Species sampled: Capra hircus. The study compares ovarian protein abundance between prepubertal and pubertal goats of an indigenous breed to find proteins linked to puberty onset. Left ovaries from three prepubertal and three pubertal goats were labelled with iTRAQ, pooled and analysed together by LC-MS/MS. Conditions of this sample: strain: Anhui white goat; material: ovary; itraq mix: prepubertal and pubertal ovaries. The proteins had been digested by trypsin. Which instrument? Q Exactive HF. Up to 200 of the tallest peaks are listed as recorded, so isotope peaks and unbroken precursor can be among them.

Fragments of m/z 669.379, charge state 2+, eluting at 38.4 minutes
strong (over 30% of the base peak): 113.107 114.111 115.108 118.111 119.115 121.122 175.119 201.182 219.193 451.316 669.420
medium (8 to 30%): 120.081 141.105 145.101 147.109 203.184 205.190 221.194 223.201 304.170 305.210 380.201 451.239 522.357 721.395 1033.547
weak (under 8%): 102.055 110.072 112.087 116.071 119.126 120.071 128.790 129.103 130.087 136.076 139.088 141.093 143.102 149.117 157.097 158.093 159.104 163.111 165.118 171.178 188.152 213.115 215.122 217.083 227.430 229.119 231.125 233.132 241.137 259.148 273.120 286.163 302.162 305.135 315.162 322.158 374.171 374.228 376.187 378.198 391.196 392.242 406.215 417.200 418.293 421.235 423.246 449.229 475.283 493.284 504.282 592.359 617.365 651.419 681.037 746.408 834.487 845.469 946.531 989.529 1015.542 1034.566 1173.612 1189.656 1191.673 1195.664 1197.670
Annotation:
- y1, 175.119
- y3, 391.196
- y4, 504.282
- y5, 617.365
- y6, 746.408
- y7, 845.469
- y7^2, 423.246
- y8, 946.531
- b1, 392.242
- b2, 493.284
- b3, 592.359
- b4, 721.395
- b5, 834.487
- y1-17, 158.093
- y2-17, 273.120
- y3-17, 374.171
- b2-18, 475.283
- imm(E), 102.055
- imm(R-17), 112.087
- reporter ion, 113.107
- reporter ion, 114.111
- reporter ion, 115.108
- reporter ion, 118.111
- reporter ion, 119.115
- reporter ion, 121.122
Matches:
* (itraq8)-STVELLTDR 99%
Elemental formula: C50[13C]7H100N15[15N]O20; Intensity explained: 49%; Backbone bonds with an ion: 7 of 8; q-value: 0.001